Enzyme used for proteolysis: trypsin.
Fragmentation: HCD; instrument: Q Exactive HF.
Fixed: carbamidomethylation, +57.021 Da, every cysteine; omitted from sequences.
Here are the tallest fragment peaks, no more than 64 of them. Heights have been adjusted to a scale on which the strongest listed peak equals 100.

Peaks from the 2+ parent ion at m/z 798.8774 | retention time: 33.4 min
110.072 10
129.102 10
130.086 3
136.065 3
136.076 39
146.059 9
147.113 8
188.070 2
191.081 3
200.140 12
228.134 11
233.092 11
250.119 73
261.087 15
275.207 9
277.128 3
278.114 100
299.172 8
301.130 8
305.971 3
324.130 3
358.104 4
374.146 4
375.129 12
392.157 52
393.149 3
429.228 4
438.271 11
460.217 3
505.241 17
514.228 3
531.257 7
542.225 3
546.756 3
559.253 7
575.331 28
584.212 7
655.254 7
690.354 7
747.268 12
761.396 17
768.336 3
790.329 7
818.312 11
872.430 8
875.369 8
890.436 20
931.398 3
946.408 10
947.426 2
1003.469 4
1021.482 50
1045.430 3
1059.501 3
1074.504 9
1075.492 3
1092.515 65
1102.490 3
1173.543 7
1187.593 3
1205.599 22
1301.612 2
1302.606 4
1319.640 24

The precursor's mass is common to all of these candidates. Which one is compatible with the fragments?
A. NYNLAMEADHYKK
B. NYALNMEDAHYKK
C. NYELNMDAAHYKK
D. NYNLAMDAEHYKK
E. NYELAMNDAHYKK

A, sequence NYNLAMEADHYKK. Matched ions (b and y): 15 for A, 9 for B, 6 for C, 13 for D and 7 for E.

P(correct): 0.99
Interpreted peaks:
- 278.114: b2
- 250.119: a2
- 1092.515: y9
- 392.157: b3
- 1021.482: y8
- 136.076: Y immonium
- 575.331: y4
- 1319.640: y11
- 1205.599: y10
- 890.436: y7
- 505.241: b4
- 761.396: y6
- 261.087: b2-NH3
- 200.140: int NL-CO
- 375.129: b3-NH3
- 438.271: y3
- 228.134: int NL
- 110.072: H immonium
- 129.102: y1-H2O
- 1074.504: y9-H2O
- 275.207: y2
- 872.430: y7-H2O
- 147.113: y1
- 301.130: int HY
- 299.172: int NLA
- 690.354: y5
- 559.253: b5-NH3
- 374.146: b3-H2O
- 1302.606: y11-NH3
- 429.228: int HYK
- 1003.469: y8-H2O
- 130.086: y1-NH3
- 1075.492: y9-NH3
- 1187.593: y10-H2O
- 546.756: y9 2+
- 324.130: int ADH